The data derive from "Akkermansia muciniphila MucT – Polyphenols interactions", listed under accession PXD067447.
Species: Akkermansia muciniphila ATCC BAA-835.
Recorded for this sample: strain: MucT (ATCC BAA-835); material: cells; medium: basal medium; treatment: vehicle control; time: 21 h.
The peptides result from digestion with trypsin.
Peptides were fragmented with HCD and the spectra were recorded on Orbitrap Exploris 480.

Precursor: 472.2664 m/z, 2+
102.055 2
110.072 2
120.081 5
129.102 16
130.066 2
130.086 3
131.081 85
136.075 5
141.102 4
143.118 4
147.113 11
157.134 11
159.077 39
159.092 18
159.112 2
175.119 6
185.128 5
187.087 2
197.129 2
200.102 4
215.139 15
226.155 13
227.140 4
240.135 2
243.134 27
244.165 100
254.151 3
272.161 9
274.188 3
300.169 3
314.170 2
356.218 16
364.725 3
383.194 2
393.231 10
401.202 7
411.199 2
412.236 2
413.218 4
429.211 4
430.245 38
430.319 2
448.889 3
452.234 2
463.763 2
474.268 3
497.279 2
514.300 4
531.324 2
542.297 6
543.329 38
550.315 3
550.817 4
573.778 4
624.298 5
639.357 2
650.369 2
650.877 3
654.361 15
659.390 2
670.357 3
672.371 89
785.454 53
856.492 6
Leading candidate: SAIEIWPK (99%)
Formula: C45H70N10O12 | Monoisotopic mass: 942.5175 Da | Intensity explained: 88% | Bond coverage: 7 of 7 | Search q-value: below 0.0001 | Protein's organism: Akkermansia muciniphila | Measured neutral mass: 942.518 Da
Assigned peaks: y(1) +K (147.113); y(2) +P (244.165); y(3) +W (430.245); y(4) +I (543.329); y(5) +E (672.371); y(6) +I (785.454); y(6)^2+ (393.231); y(7) +A (856.492); b(2) +SA (159.077); b(3) +I (272.161); b(4) +E (401.202); y(1)-H2O (129.102); y(1)-NH3 (130.086); y(2)-H2O (226.155); y(2)-NH3 (227.140); y(3)-H2O (412.236); y(3)-NH3 (413.218); y(5)-H2O (654.361); b(3)-H2O (254.151); b(4)-H2O (383.194); a(2) (131.081); internal-AI-CO (157.134); internal-AI (185.128); internal-IE-CO (215.139); internal-IE (243.134); internal-IW (300.169); internal-AIE (314.170); internal-IEI (356.218); internal-EIW-H2O (411.199); internal-EIW (429.211); internal-IEIW (542.297); immonium E (102.055); immonium W (159.092)